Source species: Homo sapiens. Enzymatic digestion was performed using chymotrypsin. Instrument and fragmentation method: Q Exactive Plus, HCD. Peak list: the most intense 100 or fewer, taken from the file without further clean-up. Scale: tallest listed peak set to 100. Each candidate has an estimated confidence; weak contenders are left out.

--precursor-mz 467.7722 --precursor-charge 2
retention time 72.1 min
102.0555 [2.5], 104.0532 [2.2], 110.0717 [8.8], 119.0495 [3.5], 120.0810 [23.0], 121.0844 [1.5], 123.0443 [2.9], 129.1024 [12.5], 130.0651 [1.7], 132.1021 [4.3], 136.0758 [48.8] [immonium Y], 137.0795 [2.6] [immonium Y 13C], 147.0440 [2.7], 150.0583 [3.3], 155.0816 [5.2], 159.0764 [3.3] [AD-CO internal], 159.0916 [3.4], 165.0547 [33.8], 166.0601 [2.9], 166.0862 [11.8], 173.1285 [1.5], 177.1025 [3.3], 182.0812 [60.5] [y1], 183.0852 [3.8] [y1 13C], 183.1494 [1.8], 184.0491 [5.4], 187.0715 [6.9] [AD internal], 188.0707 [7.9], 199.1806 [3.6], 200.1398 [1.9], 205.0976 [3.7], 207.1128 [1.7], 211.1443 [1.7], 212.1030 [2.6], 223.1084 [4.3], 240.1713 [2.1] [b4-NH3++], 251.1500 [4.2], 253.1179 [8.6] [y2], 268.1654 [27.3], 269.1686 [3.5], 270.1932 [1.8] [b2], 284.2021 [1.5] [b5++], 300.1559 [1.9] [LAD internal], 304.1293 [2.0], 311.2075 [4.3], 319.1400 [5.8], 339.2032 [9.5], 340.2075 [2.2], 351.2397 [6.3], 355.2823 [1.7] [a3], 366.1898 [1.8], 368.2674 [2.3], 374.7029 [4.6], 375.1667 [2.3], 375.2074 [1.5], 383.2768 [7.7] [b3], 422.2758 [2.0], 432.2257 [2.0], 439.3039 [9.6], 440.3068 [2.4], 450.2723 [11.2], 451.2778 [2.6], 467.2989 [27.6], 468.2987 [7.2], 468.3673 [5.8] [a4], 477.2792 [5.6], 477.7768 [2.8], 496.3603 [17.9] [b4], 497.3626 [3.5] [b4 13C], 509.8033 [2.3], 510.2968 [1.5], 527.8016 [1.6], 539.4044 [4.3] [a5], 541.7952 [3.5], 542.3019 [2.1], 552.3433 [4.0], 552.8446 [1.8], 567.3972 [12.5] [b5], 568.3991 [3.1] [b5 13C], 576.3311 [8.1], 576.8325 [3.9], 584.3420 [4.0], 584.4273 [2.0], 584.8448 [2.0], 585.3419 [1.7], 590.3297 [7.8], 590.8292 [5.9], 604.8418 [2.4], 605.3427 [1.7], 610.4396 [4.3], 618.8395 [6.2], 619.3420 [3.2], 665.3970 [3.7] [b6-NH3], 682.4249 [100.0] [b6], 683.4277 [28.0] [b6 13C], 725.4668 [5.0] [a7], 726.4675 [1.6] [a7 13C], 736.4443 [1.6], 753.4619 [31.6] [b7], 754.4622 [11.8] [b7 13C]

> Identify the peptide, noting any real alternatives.
1) RLLLADAY, 0.99